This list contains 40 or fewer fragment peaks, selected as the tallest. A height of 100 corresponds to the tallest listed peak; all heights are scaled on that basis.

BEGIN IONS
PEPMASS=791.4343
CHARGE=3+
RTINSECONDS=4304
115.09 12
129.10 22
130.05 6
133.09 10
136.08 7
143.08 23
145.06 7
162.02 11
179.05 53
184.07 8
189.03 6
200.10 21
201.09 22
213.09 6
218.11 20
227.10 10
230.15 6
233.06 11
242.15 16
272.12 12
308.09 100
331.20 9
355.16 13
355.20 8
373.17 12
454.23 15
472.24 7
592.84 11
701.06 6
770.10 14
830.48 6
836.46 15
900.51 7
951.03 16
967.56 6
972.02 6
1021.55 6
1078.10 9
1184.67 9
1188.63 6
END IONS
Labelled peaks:
218.11 y(2)
331.20 y(3)
830.48 y(8)
1184.67 y(11)
592.84 y(11)²⁺
836.46 y(16)²⁺
900.51 y(17)²⁺
951.03 y(18)²⁺
701.06 y(20)³⁺
143.08 b(2)
272.12 b(3)
373.17 b(4)
472.24 b(5)
1188.63 b(12)
972.02 b(19)²⁺
1021.55 b(20)²⁺
1078.10 b(21)²⁺
200.10 y(2)-H2O
201.09 y(2)-NH3
355.16 b(4)-H2O
454.23 b(5)-H2O
115.09 a(2)
770.10 parent-CH4SO³⁺
227.10 int PE
230.15 int TK
242.15 int LQ
355.20 int PEK
Rank 1: AAETVTKGGIM[+15.9949]LPEKSQGKVLQA (confidence 0.99)
Chemical formula: C102H178N28O34S
Monoisotopic mass: 2371.2781 Da
Precursor mass error: +1.3 ppm
Share of listed intensity explained: 55%
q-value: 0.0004
Neutral mass: 2371.281 Da
Order not fixed by the main ion series: G8-L12, P13-K15, S16-K19, Q22-A23

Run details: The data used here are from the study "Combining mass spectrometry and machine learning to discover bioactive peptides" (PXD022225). Sample: Mus musculus. Peptides analyzed as is, no protease digest. Fragmentation by HCD.